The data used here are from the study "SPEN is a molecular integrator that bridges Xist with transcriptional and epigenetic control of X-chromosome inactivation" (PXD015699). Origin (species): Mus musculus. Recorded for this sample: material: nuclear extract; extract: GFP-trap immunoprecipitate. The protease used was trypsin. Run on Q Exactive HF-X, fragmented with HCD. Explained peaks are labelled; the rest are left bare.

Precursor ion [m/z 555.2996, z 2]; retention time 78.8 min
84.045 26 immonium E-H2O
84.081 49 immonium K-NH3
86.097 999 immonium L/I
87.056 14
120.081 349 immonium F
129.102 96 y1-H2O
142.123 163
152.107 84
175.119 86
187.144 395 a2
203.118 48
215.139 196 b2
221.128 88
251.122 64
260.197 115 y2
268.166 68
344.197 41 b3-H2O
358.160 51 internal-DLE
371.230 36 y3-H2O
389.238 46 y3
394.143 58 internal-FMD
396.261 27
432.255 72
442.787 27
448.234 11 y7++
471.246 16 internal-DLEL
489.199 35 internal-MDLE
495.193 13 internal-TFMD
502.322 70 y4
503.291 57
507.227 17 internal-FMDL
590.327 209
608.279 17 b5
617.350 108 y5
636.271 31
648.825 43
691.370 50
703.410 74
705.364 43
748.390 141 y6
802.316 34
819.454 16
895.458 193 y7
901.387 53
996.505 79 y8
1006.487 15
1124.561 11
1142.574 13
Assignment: LTFMDLELK
How sure: 0.99
Elemental formula: C51H84N10O15S
Theoretical neutral mass: 1108.5838 Da
Precursor mass error: +0.7 ppm
Explained intensity: 69%
Protein match: Structural maintenance of chromosomes flexible hinge domain-containing protein 1 (Smchd1, Q6P5D8)
Residues: 526-534
Protein's organism: Mus musculus
Residues whose order the peaks leave open: L8-K9